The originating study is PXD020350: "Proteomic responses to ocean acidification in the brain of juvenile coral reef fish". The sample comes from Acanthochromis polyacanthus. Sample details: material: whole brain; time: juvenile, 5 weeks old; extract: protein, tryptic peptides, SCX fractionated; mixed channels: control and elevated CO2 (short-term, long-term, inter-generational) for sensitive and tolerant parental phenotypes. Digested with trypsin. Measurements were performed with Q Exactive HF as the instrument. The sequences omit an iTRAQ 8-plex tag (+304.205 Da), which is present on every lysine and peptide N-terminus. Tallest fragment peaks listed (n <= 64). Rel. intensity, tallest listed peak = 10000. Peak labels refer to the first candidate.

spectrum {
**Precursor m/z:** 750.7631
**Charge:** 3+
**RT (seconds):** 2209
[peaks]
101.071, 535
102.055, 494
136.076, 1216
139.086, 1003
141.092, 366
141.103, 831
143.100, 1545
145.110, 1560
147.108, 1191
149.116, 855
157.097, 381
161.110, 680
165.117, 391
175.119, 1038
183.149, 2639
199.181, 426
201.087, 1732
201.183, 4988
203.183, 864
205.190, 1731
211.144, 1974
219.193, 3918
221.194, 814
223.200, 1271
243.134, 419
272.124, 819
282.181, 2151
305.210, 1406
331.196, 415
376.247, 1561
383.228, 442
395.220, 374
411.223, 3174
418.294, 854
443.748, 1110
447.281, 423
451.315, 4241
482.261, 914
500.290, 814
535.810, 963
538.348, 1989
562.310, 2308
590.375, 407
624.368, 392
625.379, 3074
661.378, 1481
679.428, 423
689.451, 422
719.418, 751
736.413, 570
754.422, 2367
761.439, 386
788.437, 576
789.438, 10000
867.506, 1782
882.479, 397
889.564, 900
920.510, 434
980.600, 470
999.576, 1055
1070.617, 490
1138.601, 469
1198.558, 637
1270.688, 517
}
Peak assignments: {"451.32": "y1+ +K", "538.35": "y2+ +S", "625.38": "y3+ +S", "754.42": "y4+ +E", "867.51": "y5+ +L", "376.25": "b1+ +A", "447.28": "b2+ +A", "562.31": "b3+ +D", "661.38": "b4+ +V", "789.44": "b5+ +Q", "999.58": "b7+ +PL", "1070.62": "b8+ +A", "1270.69": "b10+ +EA", "736.41": "y4-H2O+", "761.44": "a5+", "272.12": "internal AEA", "282.18": "internal PLA", "411.22": "internal PLAE", "482.26": "internal PLAEA", "101.07": "imm Q", "102.06": "imm E", "305.21": "cleaved tag"}
Top hit: AADVQPLAEALLESSK
Match probability: 99%
PTMs: only the fixed ones
Elemental formula: C85[13C]14H168N24[15N]2O32
Calculated mass: 2249.2728 Da
Bond coverage: 13 of 15
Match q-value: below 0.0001
Precursor neutral mass: 2249.267 Da